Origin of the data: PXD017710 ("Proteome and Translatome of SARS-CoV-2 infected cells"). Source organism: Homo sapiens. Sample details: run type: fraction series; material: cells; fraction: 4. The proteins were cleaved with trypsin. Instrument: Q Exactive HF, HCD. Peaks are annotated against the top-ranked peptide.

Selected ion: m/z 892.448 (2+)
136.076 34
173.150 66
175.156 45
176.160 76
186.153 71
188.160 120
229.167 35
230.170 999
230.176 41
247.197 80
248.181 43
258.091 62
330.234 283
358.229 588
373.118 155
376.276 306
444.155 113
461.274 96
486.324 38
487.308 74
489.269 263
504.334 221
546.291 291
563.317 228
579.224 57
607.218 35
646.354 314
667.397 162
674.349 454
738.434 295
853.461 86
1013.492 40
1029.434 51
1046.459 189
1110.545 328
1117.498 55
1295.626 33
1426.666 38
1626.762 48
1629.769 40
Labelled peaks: 136.076 = imm(Y), 230.170 = whole tag, 258.091 = internal-PC[+57.0215], 330.234 = a1, 358.229 = b1, 373.118 = internal-PC[+57.0215]D, 376.276 = y1, 444.155 = internal-PC[+57.0215]DA, 461.274 = a2, 486.324 = y2-18, 487.308 = y2-17, 489.269 = b2, 504.334 = y2, 546.291 = b3, 607.218 = internal-PC[+57.0215]DAY, 646.354 = a4, 667.397 = y3, 674.349 = b4, 738.434 = y4, 853.461 = y5, 1013.492 = y6, 1029.434 = b7-17, 1046.459 = b7, 1110.545 = y7, 1117.498 = b8, 1295.626 = y9, 1426.666 = y10
Best match: [+229.1629]-QMGQPC[+57.0215]DAYQK[+229.1629] 99%
Calculated mass: 1782.8799 Da | Cleavages seen: 10 of 10 | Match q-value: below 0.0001 | Source protein: Desmoplakin (DSP, P15924) | Position in protein: 130-140 | Taxon: Homo sapiens | Neutral mass: 1782.881 Da | Residues whose order the peaks leave open: none